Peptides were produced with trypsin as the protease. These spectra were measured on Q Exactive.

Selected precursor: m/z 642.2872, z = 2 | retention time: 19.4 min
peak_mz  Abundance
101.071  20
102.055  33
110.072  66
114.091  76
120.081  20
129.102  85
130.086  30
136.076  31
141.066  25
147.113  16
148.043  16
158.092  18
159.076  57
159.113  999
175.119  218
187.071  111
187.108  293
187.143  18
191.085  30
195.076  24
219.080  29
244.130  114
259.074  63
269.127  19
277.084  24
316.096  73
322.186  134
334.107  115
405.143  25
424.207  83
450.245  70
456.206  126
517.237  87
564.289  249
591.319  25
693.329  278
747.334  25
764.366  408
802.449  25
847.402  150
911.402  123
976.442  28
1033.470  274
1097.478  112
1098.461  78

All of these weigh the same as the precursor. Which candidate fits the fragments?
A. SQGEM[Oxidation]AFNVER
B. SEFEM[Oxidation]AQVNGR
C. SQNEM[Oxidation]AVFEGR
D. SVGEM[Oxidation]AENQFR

Option: D; peptide: SVGEM[Oxidation]AENQFR. Matching the b and y ions to the spectrum gives 1 for A, 1 for B, 1 for C and 11 for D.

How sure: 99%
Assignments:
101.071 → immonium Q
102.055 → immonium E
120.081 → immonium F
158.092 → y1-NH3
159.076 → internal GE-CO
159.113 → a2
175.119 → y1
187.071 → internal GE
187.108 → b2
191.085 → internal M[Oxidation]A-CO
219.080 → internal M[Oxidation]A
244.130 → b3
259.074 → internal EM[Oxidation]-H2O
277.084 → internal EM[Oxidation]
316.096 → internal GEM[Oxidation]-H2O
322.186 → y2
334.107 → internal GEM[Oxidation]
405.143 → internal GEM[Oxidation]A
424.207 → y7-CH4SO 2+
450.245 → y3
456.206 → y7 2+
564.289 → y4
693.329 → y5
747.334 → y6-NH3
764.366 → y6
847.402 → y7-CH4SO
911.402 → y7
976.442 → y8-CH4SO
1033.470 → y9-CH4SO
1097.478 → y9